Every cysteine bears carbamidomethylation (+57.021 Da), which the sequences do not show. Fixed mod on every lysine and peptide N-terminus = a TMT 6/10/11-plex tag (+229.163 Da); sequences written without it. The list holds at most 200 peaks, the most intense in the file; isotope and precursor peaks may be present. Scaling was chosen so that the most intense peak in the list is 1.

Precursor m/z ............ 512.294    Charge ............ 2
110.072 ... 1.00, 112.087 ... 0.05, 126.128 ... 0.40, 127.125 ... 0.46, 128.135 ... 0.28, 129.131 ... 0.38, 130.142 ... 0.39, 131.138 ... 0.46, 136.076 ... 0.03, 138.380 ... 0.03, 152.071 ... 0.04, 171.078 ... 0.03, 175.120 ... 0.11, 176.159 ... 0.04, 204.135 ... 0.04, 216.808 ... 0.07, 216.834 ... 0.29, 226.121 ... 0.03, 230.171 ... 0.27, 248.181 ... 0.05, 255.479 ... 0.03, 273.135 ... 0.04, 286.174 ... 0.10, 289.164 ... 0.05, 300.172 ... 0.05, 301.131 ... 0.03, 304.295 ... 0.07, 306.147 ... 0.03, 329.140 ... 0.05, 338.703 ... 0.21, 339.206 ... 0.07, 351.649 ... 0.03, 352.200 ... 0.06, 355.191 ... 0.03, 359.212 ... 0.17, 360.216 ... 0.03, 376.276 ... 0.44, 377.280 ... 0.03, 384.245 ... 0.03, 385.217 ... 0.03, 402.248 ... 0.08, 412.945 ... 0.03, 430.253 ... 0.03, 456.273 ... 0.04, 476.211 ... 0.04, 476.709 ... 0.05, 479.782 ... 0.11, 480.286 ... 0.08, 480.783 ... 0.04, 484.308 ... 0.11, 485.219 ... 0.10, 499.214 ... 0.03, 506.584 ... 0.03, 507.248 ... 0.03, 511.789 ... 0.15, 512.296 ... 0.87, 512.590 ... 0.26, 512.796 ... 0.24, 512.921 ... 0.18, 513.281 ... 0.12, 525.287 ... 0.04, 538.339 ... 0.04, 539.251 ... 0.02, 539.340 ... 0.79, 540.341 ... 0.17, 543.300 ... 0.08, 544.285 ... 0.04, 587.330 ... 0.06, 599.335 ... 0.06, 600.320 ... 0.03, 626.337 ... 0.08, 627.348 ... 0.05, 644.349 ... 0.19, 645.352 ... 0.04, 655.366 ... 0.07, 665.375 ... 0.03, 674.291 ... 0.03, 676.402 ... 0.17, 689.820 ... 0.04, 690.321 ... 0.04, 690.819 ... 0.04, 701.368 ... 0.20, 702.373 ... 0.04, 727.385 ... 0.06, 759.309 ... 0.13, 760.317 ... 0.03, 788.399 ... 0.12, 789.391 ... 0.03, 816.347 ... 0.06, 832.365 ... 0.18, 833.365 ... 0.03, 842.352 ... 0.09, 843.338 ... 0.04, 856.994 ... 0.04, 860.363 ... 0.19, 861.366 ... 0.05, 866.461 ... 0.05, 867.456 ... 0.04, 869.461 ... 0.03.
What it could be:
  EAPQPPR [0.85]
Modifications: only the fixed ones; Molecular formula: C42[13C]4H75N12[15N]O13; Matched intensity: 35%; Bond coverage: 4 of 6; Protein: Centrosomal protein 170B (Cep170b, D4A1G8); Species: Rattus norvegicus
Peak annotations:
175.12: y(1)
665.38: y(6)
359.21: b(1)
430.25: b(2)
655.37: b(4)
352.20: y(3)-NH3
512.30: p²⁺
112.09: imm(R-NH3)
230.17: tag ion
126.13: tag reporter
127.13: tag reporter
128.14: tag reporter
129.13: tag reporter
130.14: tag reporter
131.14: tag reporter
360.22: b(1) iso1
512.80: p²⁺ iso1
Probable second peptide in the scan: EPSTTSGGGQLNR, 3+, precursor 511.60. Ions: y(2) 289.16, y(3) 402.25, b(3) 543.30, y(5) 587.33, b(4) 644.35, y(7) 701.37

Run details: organism=Rattus norvegicus. Recorded for this sample: material: adenohypophysis; multiplexed conditions: negative control and GnRH (gonadorelin) treated. Proteins were cut into peptides with trypsin. Instrument: Q Exactive HF, HCD.